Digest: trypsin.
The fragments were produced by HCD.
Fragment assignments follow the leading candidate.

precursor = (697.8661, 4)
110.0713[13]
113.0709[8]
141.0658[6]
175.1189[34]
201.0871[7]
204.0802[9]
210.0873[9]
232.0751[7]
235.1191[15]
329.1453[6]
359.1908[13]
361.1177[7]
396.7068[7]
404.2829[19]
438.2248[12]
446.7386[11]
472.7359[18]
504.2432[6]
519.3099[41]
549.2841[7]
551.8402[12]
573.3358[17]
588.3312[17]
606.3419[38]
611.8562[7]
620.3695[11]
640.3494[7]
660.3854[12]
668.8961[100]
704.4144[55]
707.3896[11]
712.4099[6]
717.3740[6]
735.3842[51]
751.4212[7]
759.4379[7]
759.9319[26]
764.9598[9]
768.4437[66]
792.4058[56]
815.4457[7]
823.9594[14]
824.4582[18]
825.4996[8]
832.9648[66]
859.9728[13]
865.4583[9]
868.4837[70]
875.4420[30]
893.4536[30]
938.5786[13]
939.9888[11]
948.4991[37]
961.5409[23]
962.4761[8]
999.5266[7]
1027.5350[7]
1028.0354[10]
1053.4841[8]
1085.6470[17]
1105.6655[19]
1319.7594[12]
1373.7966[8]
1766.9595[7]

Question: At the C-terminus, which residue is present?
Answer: Arginine, i.e. R.

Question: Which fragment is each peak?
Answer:
- y1, 175.1189
- y5, 573.3358
- y9^2+, 551.8402
- y10^2+, 620.3695
- y11^2+, 668.8961
- y12^2+, 704.4144
- y13^2+, 768.4437
- y14^2+, 832.9648
- y15^2+, 868.4837
- y16^2+, 948.4991
- y18^2+, 1027.5350
- b1, 404.2829
- b2, 519.3099
- b3, 606.3419
- b4, 735.3842
- b5, 792.4058
- b6, 893.4536
- b7, 1053.4841
- y6-NH3, 712.4099
- y7-NH3, 825.4996
- y8-NH3, 938.5786
- y9-NH3, 1085.6470
- y10-NH3^2+, 611.8562
- y11-NH3, 1319.7594
- y11-NH3^2+, 660.3854
- y13-H2O^2+, 759.4379
- y13-NH3^2+, 759.9319
- y14-H2O^2+, 823.9594
- y14-NH3^2+, 824.4582
- y15-NH3^2+, 859.9728
- y16-NH3^2+, 939.9888
- b3-H2O, 588.3312
- b4-H2O, 717.3740
- b6-H2O, 875.4420
- a4, 707.3896
- a6, 865.4583
- int. AE, 201.0871
- int. C[Carbamidomethyl]A-CO, 204.0802
- int. C[Carbamidomethyl]A, 232.0751
- int. PH, 235.1191
- int. AEQ, 329.1453
- int. C[Carbamidomethyl]AE, 361.1177
- imm H, 110.0713
- y18^2+ isotope, 1028.0354

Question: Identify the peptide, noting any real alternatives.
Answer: [TMTpro]-VDSEGTC[Carbamidomethyl]AEQAPHFLLRPTSIR
Certainty: 0.99

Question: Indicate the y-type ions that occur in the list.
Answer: y1, y5, y9, y10, y11, y12, y13, y14, y15, y16 and y18.